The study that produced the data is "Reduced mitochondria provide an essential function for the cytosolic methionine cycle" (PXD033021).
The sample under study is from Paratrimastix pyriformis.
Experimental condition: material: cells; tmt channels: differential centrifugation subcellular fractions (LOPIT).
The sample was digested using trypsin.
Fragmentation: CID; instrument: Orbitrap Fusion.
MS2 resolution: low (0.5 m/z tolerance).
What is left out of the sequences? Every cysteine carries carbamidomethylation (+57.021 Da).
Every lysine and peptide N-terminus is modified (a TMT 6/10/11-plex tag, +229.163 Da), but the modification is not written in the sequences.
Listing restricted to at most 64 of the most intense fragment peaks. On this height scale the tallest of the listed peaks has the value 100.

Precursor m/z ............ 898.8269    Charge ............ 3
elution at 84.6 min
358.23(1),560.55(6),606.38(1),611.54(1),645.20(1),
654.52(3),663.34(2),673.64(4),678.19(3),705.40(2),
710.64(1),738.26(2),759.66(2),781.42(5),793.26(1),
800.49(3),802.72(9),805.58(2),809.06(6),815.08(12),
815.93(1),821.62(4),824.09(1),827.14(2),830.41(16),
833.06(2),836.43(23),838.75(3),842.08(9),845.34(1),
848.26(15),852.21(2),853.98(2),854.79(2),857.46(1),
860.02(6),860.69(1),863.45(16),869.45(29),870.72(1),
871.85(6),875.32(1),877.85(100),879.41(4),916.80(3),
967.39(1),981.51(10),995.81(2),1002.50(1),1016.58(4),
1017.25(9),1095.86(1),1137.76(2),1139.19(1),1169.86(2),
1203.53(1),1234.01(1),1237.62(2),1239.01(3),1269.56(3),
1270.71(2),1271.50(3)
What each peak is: 560.55 [b6^2], 663.34 [y6], 673.64 [b8^2], 802.72 [b15^3], 836.43 [b16^3], 863.45 [y8], 869.45 [b17^3], 916.80 [b10^2], 981.51 [b11^2], 1016.58 [b12^2]
Best hit: QFTVGKPEKEEAPM[Oxidation]ETVA (prob. 0.90)
Calculated mass: 2693.4555 Da
Precursor error: +1.3 ppm
Intensity explained: 29%
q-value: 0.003
Protein: 60S ribosomal protein L3 (PAPYR_9099, A0ABQ8UBZ4)
Protein positions: 373-390
Species: Paratrimastix pyriformis
Residues whose order the peaks leave open: Q1-K6, P7-E8, K9-E10, P13-E15